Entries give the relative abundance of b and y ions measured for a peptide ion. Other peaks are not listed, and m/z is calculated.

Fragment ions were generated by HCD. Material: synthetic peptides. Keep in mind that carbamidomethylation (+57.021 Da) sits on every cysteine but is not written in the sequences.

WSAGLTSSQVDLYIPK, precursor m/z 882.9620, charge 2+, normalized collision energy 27
```
147.113 / 5 (y1)
244.166 / 100 (y2)
274.119 / 11 (b2)
345.156 / 3 (b3)
357.250 / 20 (y3)
402.177 / 9 (b4)
515.261 / 14 (b5)
520.313 / 8 (y4)
616.309 / 4 (b6)
625.835 / 2 (y11++)
633.397 / 8 (y5)
682.377 / 1 (y12++)
703.341 / 2 (b7)
746.406 / 5 (y14++)
748.424 / 12 (y6)
789.922 / 1 (y15++)
847.492 / 10 (y7)
918.432 / 2 (b9)
975.551 / 8 (y8)
1017.500 / 2 (b10)
1062.583 / 19 (y9)
1132.527 / 4 (b11)
1149.615 / 35 (y10)
1245.611 / 3 (b12)
1250.663 / 53 (y11)
1363.747 / 8 (y12)
1408.674 / 5 (b13)
1420.768 / 17 (y13)
1491.805 / 11 (y14)
1521.758 / 6 (b14)
1578.837 / 7 (y15)
```

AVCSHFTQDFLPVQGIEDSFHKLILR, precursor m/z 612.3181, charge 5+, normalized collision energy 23
```
171.113 / 19 (b2)
175.119 / 6 (y1)
457.598 / 3 (y11+++)
476.605 / 7 (y12+++)
507.316 / 4 (y8++)
519.291 / 21 (y13+++)
523.722 / 17 (b9++)
564.830 / 7 (y9++)
584.665 / 59 (y15+++)
597.256 / 38 (b10++)
622.360 / 6 (y16+++)
629.351 / 29 (y10++)
653.798 / 45 (b11++)
702.324 / 16 (b12++)
714.404 / 100 (y12++)
778.433 / 64 (y13++)
827.967 / 9 (y14++)
876.494 / 37 (y15++)
1046.436 / 4 (b9)
1193.504 / 6 (b10)
1306.589 / 8 (b11)
```

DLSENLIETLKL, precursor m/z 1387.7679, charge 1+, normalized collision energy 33
```
229.118 / 7 (b2)
260.197 / 20 (y2)
316.150 / 7 (b3)
373.281 / 5 (y3)
445.193 / 7 (b4)
474.329 / 15 (y4)
559.236 / 37 (b5)
603.371 / 30 (y5)
672.320 / 100 (b6)
716.455 / 14 (y6)
785.404 / 26 (b7)
829.539 / 5 (y7)
914.447 / 8 (b8)
943.582 / 6 (y8)
1015.494 / 9 (b9)
1072.625 / 2 (y9)
1128.578 / 2 (b10)
1159.657 / 3 (y10)
1256.673 / 1 (b11)
1272.741 / 3 (y11)
```

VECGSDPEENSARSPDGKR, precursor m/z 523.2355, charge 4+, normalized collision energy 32
```
175.119 / 12 (y1)
180.621 / 8 (y3++)
229.118 / 25 (b2)
286.661 / 1 (y5++)
303.214 / 1 (y2)
325.177 / 1 (y9+++)
360.235 / 24 (y3)
363.192 / 2 (y10+++)
389.149 / 9 (b3)
406.206 / 1 (y11+++)
408.228 / 2 (y7++)
443.746 / 13 (y8++)
446.170 / 4 (b4)
475.262 / 2 (y4)
481.571 / 73 (y13+++)
487.262 / 29 (y9++)
519.913 / 5 (y14+++)
533.202 / 3 (b5)
544.284 / 73 (y10++)
567.931 / 1 (y16+++)
572.315 / 4 (y5)
608.805 / 92 (y11++)
621.275 / 16 (y17+++)
648.229 / 27 (b6)
659.347 / 3 (y6)
673.326 / 31 (y12++)
721.853 / 100 (y13++)
745.282 / 3 (b7)
779.366 / 15 (y14++)
822.882 / 12 (y15++)
851.393 / 13 (y16++)
874.325 / 6 (b8)
1003.367 / 1 (b9)
```

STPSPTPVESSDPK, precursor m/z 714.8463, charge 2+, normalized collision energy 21
```
147.113 / 1 (y1)
189.087 / 3 (b2)
244.166 / 8 (y2)
286.140 / 1 (b3)
359.193 / 1 (y3)
373.172 / 3 (b4)
429.714 / 1 (y8++)
446.225 / 1 (y4)
470.225 / 1 (b5)
528.764 / 6 (y10++)
533.257 / 1 (y5)
571.272 / 1 (b6)
572.280 / 1 (y11++)
620.806 / 100 (y12++)
662.299 / 1 (y6)
671.330 / 1 (y13++)
761.368 / 1 (y7)
767.393 / 1 (b8)
858.420 / 2 (y8)
896.436 / 1 (b9)
959.468 / 1 (y9)
983.468 / 1 (b10)
1056.521 / 6 (y10)
1143.553 / 1 (y11)
1185.527 / 2 (b12)
1240.606 / 3 (y12)
```

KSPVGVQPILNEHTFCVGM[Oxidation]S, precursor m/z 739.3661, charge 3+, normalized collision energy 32
```
106.050 / 24 (y1)
157.097 / 15 (b3++)
216.134 / 25 (b2)
253.085 / 100 (y2)
284.676 / 15 (b6++)
310.107 / 75 (y3)
313.187 / 4 (b3)
348.706 / 30 (b7++)
397.232 / 25 (b8++)
409.175 / 16 (y4)
412.255 / 28 (b4)
453.774 / 8 (b9++)
469.277 / 28 (b5)
510.316 / 3 (b10++)
568.345 / 55 (b6)
631.859 / 2 (b12++)
696.404 / 93 (b7)
700.388 / 22 (b13++)
750.912 / 36 (b14++)
824.446 / 29 (b15++)
904.462 / 75 (b16++)
906.541 / 15 (b9)
953.996 / 16 (b17++)
982.507 / 55 (b18++)
1019.625 / 4 (b10)
1056.024 / 2 (b19++)
1197.466 / 2 (y10)
1262.710 / 4 (b12)
```

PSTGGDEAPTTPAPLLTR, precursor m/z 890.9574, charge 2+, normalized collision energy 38
```
175.119 / 9 (y1)
185.092 / 10 (b2)
276.167 / 5 (y2)
286.140 / 3 (b3)
343.161 / 2 (b4)
389.251 / 3 (y3)
400.183 / 2 (b5)
502.335 / 1 (y4)
515.210 / 17 (b6)
533.816 / 1 (y10++)
599.388 / 15 (y5)
644.252 / 5 (b7)
670.425 / 3 (y6)
715.289 / 5 (b8)
767.477 / 43 (y7)
812.342 / 1 (b9)
868.525 / 9 (y8)
969.573 / 9 (y9)
1066.625 / 100 (y10)
1137.663 / 24 (y11)
1266.705 / 11 (y12)
1381.732 / 3 (y13)
1438.754 / 4 (y14)
1495.775 / 5 (y15)
1596.823 / 2 (y16)
1683.855 / 1 (y17)
```

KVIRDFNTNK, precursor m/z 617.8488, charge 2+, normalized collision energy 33
```
147.113 / 100 (y1)
228.171 / 20 (b2)
261.156 / 60 (y2)
362.203 / 23 (y3)
437.251 / 25 (b7++)
497.356 / 22 (b4)
612.383 / 45 (b5)
623.315 / 20 (y5)
```

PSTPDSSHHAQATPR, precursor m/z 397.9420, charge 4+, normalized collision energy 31
```
175.119 / 23 (y1)
185.092 / 20 (b2)
272.172 / 100 (y2)
286.140 / 22 (b3)
339.818 / 8 (b10+++)
373.219 / 25 (y3)
382.504 / 12 (b11+++)
390.709 / 40 (y7++)
435.209 / 81 (y12+++)
444.257 / 54 (y4)
459.239 / 37 (y8++)
473.704 / 13 (b9++)
498.219 / 14 (b5)
502.755 / 23 (y9++)
509.223 / 22 (b10++)
546.271 / 53 (y10++)
572.315 / 29 (y5)
573.252 / 16 (b11++)
603.784 / 38 (y11++)
643.352 / 47 (y6)
652.311 / 51 (y12++)
780.411 / 43 (y7)
```

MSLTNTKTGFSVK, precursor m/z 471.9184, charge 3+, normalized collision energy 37
```
147.113 / 100 (y1)
219.080 / 20 (b2)
246.181 / 22 (y2)
269.155 / 2 (y5++)
332.164 / 2 (b3)
333.213 / 23 (y3)
383.727 / 3 (y7++)
433.212 / 2 (b4)
434.250 / 12 (y8++)
480.282 / 10 (y4)
491.272 / 16 (y9++)
537.303 / 37 (y5)
541.796 / 32 (y10++)
547.254 / 8 (b5)
598.338 / 8 (y11++)
638.351 / 67 (y6)
641.854 / 10 (y12++)
766.446 / 26 (y7)
867.493 / 27 (y8)
981.536 / 21 (y9)
1082.584 / 19 (y10)
```

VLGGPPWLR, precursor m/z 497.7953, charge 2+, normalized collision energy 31
```
175.119 / 3 (y1)
213.160 / 12 (b2)
270.181 / 2 (b3)
286.171 / 1 (y4++)
288.203 / 1 (y2)
327.203 / 1 (b4)
334.698 / 9 (y5++)
363.208 / 1 (y6++)
391.719 / 1 (y7++)
448.261 / 1 (y8++)
474.282 / 1 (y3)
571.335 / 8 (y4)
668.388 / 10 (y5)
725.409 / 8 (y6)
782.431 / 100 (y7)
895.515 / 11 (y8)
```

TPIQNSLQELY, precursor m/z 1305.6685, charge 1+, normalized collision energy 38
```
182.081 / 14 (y1)
199.108 / 84 (b2)
295.165 / 8 (y2)
312.192 / 93 (b3)
440.250 / 100 (b4)
552.266 / 3 (y4)
554.293 / 49 (b5)
641.325 / 49 (b6)
754.409 / 14 (b7)
882.468 / 5 (b8)
994.484 / 3 (y8)
1011.511 / 3 (b9)
```

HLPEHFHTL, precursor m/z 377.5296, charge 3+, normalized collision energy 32
```
132.102 / 19 (y1)
233.150 / 12 (y2)
251.150 / 100 (b2)
307.656 / 14 (b5++)
327.672 / 2 (y5++)
348.203 / 1 (b3)
370.208 / 8 (y3)
381.190 / 7 (b6++)
440.719 / 4 (y7++)
449.720 / 3 (b7++)
477.246 / 20 (b4)
517.277 / 3 (y4)
614.305 / 9 (b5)
654.336 / 2 (y5)
761.373 / 13 (b6)
783.378 / 1 (y6)
880.431 / 1 (y7)
```